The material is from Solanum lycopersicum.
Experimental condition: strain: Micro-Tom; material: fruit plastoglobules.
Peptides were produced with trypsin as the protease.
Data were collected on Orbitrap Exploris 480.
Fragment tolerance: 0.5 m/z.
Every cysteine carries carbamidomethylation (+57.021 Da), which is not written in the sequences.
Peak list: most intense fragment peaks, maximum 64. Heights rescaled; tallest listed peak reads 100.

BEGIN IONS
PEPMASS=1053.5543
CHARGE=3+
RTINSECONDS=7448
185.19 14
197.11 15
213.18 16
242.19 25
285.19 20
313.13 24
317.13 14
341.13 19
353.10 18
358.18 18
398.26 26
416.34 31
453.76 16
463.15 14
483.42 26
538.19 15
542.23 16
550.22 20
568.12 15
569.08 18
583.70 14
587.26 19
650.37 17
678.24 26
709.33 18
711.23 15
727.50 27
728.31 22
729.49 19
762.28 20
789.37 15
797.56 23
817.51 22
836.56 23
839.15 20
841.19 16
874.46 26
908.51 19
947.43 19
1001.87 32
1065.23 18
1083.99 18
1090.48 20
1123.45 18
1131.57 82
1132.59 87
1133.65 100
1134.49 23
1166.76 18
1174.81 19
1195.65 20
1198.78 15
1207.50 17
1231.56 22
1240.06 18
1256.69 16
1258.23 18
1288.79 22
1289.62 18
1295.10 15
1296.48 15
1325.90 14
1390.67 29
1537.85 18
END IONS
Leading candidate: AIGVQLVSFDEALASADFISLHM[+15.9949]PLTPATK (strong, 90%)
PTMs: oxidation on M23 | Formula: C143H228N34O44S | Calculated monoisotopic mass: 3157.6369 Da | Mass error: +1.3 ppm | Explained intensity: 21% | Organism: Solanum lycopersicum | Neutral mass: 3157.641 Da | Stretches of unproven order: A1-I2, Q5-V7, S8-D10, E11-L13, A14-H22, P24-T26, P27-K30
Identified fragments:
b2: 185.19
b3: 242.19
b4: 341.13
y4-H2O: 398.26
y4: 416.34
y7: 727.50
y8: 874.46
y17++: 908.51
y20++: 1065.23
a11: 1131.57
y23++: 1240.06